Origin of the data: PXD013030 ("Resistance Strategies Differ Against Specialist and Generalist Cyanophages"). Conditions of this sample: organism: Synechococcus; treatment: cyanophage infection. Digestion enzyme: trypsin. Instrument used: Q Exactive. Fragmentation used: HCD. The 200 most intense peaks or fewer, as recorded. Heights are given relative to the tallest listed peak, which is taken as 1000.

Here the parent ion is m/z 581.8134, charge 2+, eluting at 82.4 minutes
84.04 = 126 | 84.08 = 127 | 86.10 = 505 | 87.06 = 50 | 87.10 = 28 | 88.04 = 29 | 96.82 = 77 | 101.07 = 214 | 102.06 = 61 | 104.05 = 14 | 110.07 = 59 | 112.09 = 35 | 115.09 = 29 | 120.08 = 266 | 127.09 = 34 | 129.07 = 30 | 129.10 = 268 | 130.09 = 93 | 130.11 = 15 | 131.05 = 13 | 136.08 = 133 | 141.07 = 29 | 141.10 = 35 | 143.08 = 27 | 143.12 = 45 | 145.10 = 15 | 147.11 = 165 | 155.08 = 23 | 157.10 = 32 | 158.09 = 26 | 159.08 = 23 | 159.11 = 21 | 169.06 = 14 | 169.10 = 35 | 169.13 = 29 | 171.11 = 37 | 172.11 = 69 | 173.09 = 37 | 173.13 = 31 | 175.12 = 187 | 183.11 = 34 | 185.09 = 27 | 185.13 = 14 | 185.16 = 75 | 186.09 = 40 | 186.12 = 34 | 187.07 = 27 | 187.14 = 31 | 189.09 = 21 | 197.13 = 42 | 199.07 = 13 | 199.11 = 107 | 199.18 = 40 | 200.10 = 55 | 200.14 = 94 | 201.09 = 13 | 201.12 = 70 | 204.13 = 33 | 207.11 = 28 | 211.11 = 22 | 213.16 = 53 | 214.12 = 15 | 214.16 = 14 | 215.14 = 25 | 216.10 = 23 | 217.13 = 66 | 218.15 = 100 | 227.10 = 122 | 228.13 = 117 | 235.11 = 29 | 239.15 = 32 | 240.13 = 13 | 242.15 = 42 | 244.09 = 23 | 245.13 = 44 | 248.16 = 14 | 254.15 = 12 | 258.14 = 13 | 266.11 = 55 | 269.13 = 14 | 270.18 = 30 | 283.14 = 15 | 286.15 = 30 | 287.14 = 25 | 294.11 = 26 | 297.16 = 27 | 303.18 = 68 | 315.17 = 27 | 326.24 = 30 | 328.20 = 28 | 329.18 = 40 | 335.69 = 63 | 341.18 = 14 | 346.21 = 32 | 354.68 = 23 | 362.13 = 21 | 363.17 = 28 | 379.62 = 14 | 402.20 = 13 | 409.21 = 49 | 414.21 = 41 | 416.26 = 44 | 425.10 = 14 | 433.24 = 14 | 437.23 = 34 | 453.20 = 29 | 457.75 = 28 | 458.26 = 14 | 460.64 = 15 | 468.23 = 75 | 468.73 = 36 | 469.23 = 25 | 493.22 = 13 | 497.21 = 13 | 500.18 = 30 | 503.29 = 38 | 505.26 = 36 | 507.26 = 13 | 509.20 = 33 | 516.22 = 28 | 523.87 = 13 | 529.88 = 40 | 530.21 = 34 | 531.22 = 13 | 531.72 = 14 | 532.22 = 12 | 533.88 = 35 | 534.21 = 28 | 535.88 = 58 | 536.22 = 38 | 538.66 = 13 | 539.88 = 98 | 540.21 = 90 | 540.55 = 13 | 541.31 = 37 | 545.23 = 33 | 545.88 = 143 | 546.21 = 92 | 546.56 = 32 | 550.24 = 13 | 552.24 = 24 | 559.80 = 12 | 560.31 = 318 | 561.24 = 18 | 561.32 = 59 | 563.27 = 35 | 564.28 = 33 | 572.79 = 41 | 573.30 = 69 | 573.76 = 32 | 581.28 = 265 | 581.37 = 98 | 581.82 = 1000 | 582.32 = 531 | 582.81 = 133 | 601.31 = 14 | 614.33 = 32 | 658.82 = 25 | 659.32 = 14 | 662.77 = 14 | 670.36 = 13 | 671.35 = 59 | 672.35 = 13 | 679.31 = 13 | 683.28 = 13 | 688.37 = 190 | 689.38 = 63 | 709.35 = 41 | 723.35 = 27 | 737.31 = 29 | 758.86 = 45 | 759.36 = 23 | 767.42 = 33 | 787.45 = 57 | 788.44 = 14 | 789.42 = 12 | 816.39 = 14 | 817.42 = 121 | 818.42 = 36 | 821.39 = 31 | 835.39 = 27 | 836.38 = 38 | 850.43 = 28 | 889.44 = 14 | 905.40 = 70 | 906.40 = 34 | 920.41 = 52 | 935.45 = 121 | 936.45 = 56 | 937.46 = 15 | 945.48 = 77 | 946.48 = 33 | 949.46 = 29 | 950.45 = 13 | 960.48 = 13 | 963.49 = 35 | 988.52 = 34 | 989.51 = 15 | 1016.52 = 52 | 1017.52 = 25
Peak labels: imm(E-H2O) (84.04), imm(K-NH3) (84.08), imm(L/I) (86.10), imm(L/I) iso1 (87.10), imm(Q) (101.07), imm(E) (102.06), imm(R-NH3) (112.09), imm(F) (120.08), y1-H2O (129.10), y1-NH3 (130.09), y1-H2O iso1 (130.11), y1 (147.11), y2-H2O (200.14), y2-NH3 (201.12), y2 (218.15), b2-NH3 (239.15), y3-H2O (328.20), y3-NH3 (329.18), b5-H2O++ (335.69), y3 (346.21), b6++ (409.21), b4 (541.31), parent-NH3++ (573.30), parent++ (581.82), parent++ iso1 (582.32), b5-H2O (670.36), b5-NH3 (671.35), b5-NH3 iso1 (672.35), b5 (688.37), b5 iso1 (689.38), a6 (789.42), b6 (817.42), b6 iso1 (818.42), y7-H2O (889.44), b7 (945.48), b7 iso1 (946.48), a8 (988.52), b8 (1016.52), b8 iso1 (1017.52)
Peptide matches:
1) VRD[Carbamidomethyl]LFEQAK, probability 0.45
2) [Carbamidomethyl]-VRDLFEQAK, probability 0.25
3) something unlisted, probability 0.30
These differ only in where the modification sits.